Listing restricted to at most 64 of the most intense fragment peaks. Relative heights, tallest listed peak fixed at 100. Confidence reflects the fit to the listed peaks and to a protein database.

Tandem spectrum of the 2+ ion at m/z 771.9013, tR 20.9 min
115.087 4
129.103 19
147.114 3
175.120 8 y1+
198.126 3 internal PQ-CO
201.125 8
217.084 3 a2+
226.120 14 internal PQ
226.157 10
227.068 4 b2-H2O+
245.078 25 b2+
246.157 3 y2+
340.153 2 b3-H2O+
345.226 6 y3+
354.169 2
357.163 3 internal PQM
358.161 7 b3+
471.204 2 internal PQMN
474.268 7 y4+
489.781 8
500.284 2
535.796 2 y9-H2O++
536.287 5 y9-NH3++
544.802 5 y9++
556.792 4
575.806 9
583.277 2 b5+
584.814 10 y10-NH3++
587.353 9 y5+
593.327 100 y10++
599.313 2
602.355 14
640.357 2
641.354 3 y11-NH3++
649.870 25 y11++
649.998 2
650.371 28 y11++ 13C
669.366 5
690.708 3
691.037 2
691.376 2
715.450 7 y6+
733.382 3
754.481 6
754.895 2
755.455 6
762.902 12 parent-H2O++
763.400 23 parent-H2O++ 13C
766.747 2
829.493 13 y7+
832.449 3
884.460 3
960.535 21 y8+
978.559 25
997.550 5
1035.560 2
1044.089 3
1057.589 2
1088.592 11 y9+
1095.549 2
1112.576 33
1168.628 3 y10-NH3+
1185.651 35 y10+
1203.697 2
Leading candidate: EDLPQMNKLEVAR
Confidence: highly likely, 90%
PTMs: none | Elemental formula: C65H111N19O22S | Theoretical neutral mass: 1541.7872 Da | Backbone bonds with an ion: 11 of 12 | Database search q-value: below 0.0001 | Protein's organism: Acididesulfobacillus acetoxydans
Apparently also in the isolation window: DIGEALRNKDPKPLQHWAVK (3+), giving 147.114 (y1+); 640.357 (y5+); 978.559 (y8+); 997.550 (b9+); 1112.576 (b10+)

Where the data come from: Sample source (organism): Acididesulfobacillus acetoxydans. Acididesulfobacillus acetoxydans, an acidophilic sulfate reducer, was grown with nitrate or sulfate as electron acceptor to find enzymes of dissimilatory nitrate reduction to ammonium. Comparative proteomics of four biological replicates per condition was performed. Recorded for this sample: strain: DSM 29876; material: cells; medium: anoxic basal medium with glycerol and yeast extract; time: mid-exponential phase; treatment: nitrate as electron acceptor (20 mM nitrate). Digestion protease: trypsin. Mass spectrometer: Orbitrap Exploris 480. Fragmentation method: HCD.